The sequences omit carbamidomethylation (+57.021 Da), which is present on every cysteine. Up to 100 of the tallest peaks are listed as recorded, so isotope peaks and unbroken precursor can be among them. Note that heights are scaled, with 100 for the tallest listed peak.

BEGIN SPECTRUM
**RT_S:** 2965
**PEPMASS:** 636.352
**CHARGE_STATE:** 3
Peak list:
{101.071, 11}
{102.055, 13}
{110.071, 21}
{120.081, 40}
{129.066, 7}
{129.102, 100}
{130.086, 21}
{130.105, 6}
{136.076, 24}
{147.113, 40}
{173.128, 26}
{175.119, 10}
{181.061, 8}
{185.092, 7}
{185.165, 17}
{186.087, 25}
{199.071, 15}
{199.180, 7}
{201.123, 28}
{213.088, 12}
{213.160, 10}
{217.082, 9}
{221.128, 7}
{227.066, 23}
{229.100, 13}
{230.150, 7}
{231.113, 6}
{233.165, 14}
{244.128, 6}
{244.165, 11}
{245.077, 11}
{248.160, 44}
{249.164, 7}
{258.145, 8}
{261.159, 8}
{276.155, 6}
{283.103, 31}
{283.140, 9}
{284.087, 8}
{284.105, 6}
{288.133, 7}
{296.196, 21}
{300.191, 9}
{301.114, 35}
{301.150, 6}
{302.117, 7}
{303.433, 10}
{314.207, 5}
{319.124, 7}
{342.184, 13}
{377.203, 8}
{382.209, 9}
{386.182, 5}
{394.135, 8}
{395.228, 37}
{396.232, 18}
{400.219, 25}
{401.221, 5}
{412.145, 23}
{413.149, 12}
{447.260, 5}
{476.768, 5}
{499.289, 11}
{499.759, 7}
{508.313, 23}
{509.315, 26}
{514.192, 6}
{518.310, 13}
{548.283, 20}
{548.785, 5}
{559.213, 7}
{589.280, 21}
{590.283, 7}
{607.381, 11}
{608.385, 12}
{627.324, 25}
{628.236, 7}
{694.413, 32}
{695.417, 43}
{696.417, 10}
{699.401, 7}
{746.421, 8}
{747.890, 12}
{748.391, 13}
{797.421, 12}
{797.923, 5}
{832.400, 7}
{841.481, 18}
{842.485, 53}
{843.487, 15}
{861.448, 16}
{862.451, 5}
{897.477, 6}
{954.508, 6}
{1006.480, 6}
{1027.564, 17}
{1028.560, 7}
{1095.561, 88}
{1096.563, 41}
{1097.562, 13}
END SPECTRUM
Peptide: LSLVGDKVPHDLDMVLR, probability 99%
Elemental formula: C84H143N23O25S
Calculated monoisotopic mass: 1906.0346 Da
Cleavages seen: 10 of 16
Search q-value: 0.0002
Precursor neutral mass: 1906.034 Da
Residues whose order the peaks leave open: G5-V8, L12-D13, M14-L16
Interpreted peaks:
110.071 imm. H
173.128 a2
175.119 y1
201.123 b2
296.196 b3-H2O
300.191 internal SLV
301.150 internal GDK
314.207 b3
400.219 internal VGDK
401.221 internal VGDK 13C
499.759 y8(2+)
518.310 y4
548.283 y9(2+)
548.785 y9(2+) 13C
746.421 y6
747.890 y13(2+)
748.391 y13(2+) 13C
797.421 y14(2+)
797.923 y14(2+) 13C
861.448 y7
862.451 y7 13C
897.477 y16(2+)
1095.561 y9
1096.563 y9 13C
1097.562 y9 13C2
Likely interfering peptide: QDGQFSVLFTK, 2+, precursor 635.33. Ions: y1 147.113, y2 248.160, b3 301.114, y3 395.228, y4 508.313, y5 607.381, y6 694.413, y7 841.481

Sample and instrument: The proteins were cleaved with trypsin. Spectra were acquired on Q Exactive HF-X.